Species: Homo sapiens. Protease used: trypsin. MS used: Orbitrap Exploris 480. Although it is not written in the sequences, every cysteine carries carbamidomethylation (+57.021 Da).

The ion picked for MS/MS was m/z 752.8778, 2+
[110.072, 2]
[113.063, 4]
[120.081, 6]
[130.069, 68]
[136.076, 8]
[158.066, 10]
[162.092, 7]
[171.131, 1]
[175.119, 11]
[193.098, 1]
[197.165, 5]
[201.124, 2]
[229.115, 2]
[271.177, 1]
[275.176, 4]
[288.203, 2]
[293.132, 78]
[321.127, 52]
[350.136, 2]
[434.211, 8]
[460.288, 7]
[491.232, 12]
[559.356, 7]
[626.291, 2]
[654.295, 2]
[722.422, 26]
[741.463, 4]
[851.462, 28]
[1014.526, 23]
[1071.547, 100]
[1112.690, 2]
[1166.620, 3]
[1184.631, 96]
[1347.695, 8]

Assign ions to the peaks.
a1 = 130.069, immonium Y = 136.076, y1 = 175.119, int(VT) = 201.124, y2-NH3 = 271.177, y2 = 288.203, a2 = 293.132, b2 = 321.127, int(GYE) = 350.136, b3 = 434.211, y4 = 460.288, b4 = 491.232, y5 = 559.356, b5 = 654.295, y6 = 722.422, y7 = 851.462, y8 = 1014.526, y9 = 1071.547, y10-H2O = 1166.620, y10 = 1184.631, y11 = 1347.695

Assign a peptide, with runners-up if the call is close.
{"[+26.0157]-MYLGYEYVTAIR": "85%"}

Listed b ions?
b2, b3, b4 and b5.